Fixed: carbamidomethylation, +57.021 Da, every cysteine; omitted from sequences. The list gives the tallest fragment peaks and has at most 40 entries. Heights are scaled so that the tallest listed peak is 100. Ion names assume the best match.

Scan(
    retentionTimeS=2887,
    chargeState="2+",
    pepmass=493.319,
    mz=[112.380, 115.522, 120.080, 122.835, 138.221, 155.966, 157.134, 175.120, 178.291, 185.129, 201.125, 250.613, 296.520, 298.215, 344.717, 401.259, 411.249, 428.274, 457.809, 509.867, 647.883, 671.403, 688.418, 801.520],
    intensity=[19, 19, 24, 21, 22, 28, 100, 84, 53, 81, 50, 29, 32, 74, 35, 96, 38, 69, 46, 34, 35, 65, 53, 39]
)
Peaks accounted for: imm(F) 120.080, a2 157.134, y1 175.120, b2 185.129, b3 298.215, y5^2 344.717, y6^2 401.259, y3-17 411.249, y3 428.274, y7^2 457.809, y5-17 671.403, y5 688.418, y6 801.520
Putative peptide: ALLFIPRR (very high)
Mods: none
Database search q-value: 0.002
Source protein: Heat shock protein HSP 90-beta (HSP90AB1, P08238)
Organism: Homo sapiens
Stretches of unproven order: F4-I5, P6-R7

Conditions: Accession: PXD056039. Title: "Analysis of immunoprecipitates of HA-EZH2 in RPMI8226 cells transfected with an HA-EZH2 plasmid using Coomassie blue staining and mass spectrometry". Species sampled: Homo sapiens. The study seeks proteins that interact with EZH2 in the multiple myeloma cell line RPMI8226. Cells transfected with HA-tagged EZH2 were immunoprecipitated with an anti-HA antibody, the precipitate separated by SDS-PAGE, and stained bands analysed by LC-MS/MS; the two runs appear to be search results for bands containing EZH2 and AP2alpha. Sample details: strain: RPMI8226; material: myeloma cell line immunoprecipitate; genotype: transfected with HA-EZH2 plasmid; treatment: anti-HA immunoprecipitation (bait HA-EZH2); extract: anti-HA immunoprecipitate, SDS-PAGE gel band, trypsin digest. Protease: trypsin. Spectra were recorded on LTQ Orbitrap using HCD fragmentation.